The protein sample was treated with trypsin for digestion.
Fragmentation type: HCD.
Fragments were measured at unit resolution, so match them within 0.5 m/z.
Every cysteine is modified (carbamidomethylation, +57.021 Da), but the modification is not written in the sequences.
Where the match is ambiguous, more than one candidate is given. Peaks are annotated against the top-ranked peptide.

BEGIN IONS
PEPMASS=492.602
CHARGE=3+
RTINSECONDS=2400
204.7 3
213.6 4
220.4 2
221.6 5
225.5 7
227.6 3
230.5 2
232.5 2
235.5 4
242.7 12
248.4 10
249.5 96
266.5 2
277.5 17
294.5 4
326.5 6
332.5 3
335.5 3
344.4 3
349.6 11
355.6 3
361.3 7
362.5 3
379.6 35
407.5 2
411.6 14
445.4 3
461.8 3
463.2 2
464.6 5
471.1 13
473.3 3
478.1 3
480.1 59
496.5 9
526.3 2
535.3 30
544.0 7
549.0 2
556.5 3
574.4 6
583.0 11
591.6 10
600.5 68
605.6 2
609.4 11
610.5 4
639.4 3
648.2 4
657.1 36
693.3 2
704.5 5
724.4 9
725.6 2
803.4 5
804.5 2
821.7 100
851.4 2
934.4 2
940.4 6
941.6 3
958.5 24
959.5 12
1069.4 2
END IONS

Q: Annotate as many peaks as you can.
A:
248.4	y2
349.6	y3
496.5	y4
609.4	y5
724.4	y6
821.7	y7
411.6	y7(2+)
958.5	y8
480.1	y8(2+)
544.0	y9(2+)
600.5	y10(2+)
657.1	y11(2+)
277.5	b2
471.1	y8-H2O(2+)
535.3	y9-H2O(2+)
249.5	a2
591.6	y5-H2O or y10-H2O(2+)
610.5	y5+i
725.6	y6+i
959.5	y8+i

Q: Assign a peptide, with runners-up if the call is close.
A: YILQHPDIFTTK (99%)

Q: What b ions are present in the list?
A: b2.

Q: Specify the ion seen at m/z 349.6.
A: The peak at m/z 349.6 comes from y3, that is, the last 3 residues (TTK), charge 1+.